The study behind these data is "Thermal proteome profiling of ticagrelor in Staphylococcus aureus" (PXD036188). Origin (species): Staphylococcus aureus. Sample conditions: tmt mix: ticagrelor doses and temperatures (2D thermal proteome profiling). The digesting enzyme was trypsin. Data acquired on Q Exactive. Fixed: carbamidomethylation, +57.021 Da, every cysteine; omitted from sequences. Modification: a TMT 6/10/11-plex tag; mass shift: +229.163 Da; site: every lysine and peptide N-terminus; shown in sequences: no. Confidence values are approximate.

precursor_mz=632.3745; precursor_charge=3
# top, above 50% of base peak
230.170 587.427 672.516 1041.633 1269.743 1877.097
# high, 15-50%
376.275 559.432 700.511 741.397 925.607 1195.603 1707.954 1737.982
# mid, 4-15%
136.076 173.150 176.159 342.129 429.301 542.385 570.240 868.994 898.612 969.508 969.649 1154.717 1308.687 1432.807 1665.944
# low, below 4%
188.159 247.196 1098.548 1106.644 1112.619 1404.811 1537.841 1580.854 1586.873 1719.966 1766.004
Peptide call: KIPEDLDYSK
Match probability: 99%
Modifications: only the fixed ones; Theoretical neutral mass: 1894.1020 Da; Mass error: -0.2 ppm; Taxon: Staphylococcus aureus; Neutral mass: 1894.102 Da
Labelled peaks: y1 at 376.275; y4 at 741.397; y6 at 969.508; y7 at 1098.548; y8 at 1195.603; y9 at 1308.687; b1 at 587.427; b2 at 700.511; b5 at 1041.633; b6 at 1154.717; b7 at 1269.743; b8 at 1432.807; a1 at 559.432; a2 at 672.516; a8 at 1404.811; int PED at 342.129; int PEDLD at 570.240; imm Y at 136.076; cleaved tag at 230.170